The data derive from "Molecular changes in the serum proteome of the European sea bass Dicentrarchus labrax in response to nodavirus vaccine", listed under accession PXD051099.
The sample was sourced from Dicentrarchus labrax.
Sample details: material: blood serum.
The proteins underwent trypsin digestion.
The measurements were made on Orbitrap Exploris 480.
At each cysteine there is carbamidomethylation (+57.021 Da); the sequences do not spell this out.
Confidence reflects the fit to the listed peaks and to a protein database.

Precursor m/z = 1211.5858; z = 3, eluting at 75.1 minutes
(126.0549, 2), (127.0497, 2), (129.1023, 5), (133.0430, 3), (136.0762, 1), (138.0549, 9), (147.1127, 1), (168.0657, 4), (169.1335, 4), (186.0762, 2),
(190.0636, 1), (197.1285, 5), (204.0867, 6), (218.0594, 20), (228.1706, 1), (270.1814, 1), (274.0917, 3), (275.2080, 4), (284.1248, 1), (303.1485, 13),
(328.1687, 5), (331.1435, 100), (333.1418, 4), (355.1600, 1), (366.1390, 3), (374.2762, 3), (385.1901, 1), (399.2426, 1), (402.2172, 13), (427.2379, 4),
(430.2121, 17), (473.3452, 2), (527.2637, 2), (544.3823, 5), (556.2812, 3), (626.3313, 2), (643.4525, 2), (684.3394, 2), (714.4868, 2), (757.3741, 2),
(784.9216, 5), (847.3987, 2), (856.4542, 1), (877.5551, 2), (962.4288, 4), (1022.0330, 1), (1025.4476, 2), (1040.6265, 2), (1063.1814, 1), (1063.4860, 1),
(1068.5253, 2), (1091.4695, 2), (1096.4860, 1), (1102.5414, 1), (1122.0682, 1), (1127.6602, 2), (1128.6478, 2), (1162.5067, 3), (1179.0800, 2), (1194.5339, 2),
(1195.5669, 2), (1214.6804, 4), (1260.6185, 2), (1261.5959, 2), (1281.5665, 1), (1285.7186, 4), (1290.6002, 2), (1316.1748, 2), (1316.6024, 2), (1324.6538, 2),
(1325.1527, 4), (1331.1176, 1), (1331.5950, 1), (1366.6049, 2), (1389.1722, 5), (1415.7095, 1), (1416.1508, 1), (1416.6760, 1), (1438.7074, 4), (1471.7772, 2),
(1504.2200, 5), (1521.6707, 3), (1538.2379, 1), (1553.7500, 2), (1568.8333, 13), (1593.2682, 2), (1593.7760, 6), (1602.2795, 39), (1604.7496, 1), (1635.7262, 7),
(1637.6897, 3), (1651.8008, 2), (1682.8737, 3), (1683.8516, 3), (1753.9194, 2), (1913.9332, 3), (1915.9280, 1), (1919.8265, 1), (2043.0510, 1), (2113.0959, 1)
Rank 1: CGLVPVMVEQYDEAKCANPGEASSYYAVAVVKK
Estimated confidence: 0.99
PTMs: only the fixed ones
Elemental formula: C159H250N40O51S3
Calculated monoisotopic mass: 3631.7361 Da
Error: -0.1 ppm
Share of listed intensity explained: 77%
Backbone bonds with an ion: 28 of 32
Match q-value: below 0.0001
Protein match: Serotransferrin (C3TVB1)
Protein positions: 405-437
Protein's organism: Dicentrarchus labrax
Precursor neutral mass: 3631.736 Da
Residues whose order the peaks leave open: C1-G2, D12-E13, A14-K15, G20-E21
Peak labels: y1-H2O = 129.1023, a1 = 133.0430, Imm-Y = 136.0762, y1 = 147.1127, internal VP-CO = 169.1335, a2 = 190.0636, internal VP = 197.1285, b2 = 218.0594, internal VK = 228.1706, internal GLV = 270.1814, y2 = 275.2080, internal PGE = 284.1248, a3 = 303.1485, internal PVM = 328.1687, b3 = 331.1435, internal PGEA = 355.1600, y3 = 374.2762, a4 = 402.2172, internal VPVM = 427.2379, b4 = 430.2121, y4 = 473.3452, b5 = 527.2637, y5 = 544.3823, internal PVMVE = 556.2812, b6 = 626.3313, y6 = 643.4525, internal PVMVEQ = 684.3394, y7 = 714.4868, b7 = 757.3741, y15²⁺ = 784.9216, b8 = 856.4542, y8 = 877.5551, y9 = 1040.6265, y10 = 1127.6602, y22²⁺ = 1179.0800, y11 = 1214.6804, y23²⁺ = 1260.6185, y12 = 1285.7186, y24²⁺ = 1324.6538, y24²⁺ M+1 = 1325.1527, y25²⁺ = 1389.1722, y26²⁺ = 1438.7074, y14 = 1471.7772, y27²⁺ = 1504.2200, y28²⁺ = 1553.7500, y15 = 1568.8333, y29-H2O²⁺ = 1593.2682, y29-NH3²⁺ = 1593.7760, y29²⁺ = 1602.2795, y30²⁺ = 1651.8008, y16 = 1682.8737, y17 = 1753.9194, y18 = 1913.9332, y20 = 2113.0959